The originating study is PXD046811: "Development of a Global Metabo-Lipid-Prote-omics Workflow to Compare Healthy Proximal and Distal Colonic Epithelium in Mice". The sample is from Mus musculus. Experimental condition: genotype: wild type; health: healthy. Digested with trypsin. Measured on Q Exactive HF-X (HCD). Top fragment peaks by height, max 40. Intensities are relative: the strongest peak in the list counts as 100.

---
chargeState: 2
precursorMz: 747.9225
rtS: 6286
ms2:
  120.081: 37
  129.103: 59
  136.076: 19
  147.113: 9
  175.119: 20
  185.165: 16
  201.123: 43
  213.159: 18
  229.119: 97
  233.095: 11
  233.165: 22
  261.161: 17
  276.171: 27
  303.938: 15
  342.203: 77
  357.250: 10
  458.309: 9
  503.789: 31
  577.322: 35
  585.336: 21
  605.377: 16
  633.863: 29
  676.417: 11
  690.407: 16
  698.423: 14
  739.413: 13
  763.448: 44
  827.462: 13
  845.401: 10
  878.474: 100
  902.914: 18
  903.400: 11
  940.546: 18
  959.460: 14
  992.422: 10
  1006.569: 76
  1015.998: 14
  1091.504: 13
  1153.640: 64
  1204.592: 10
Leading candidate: DLLFKDSAFGLLR - confident
Molecular formula: C70H111N17O19 | Monoisotopic mass: 1493.8242 Da | Precursor mass error: +4.2 ppm | Cleavages seen: 10 of 12 | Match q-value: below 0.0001 | Protein: Serotransferrin (Tf, Q921I1) | Stretches of unproven order: G10-L12
Identified fragments: {"878.474": "y8", "229.119": "b2", "342.203": "b3", "1006.569": "y9", "1153.640": "y10", "763.448": "y7", "201.123": "a2", "120.081": "F immonium", "577.322": "y10++", "503.789": "y9++", "633.863": "y11++", "276.171": "FK internal", "233.165": "LF-CO internal", "175.119": "y1", "261.161": "LF internal", "690.407": "y12++", "605.377": "y5", "739.413": "precursor-NH3++", "676.417": "y6", "458.309": "y4"}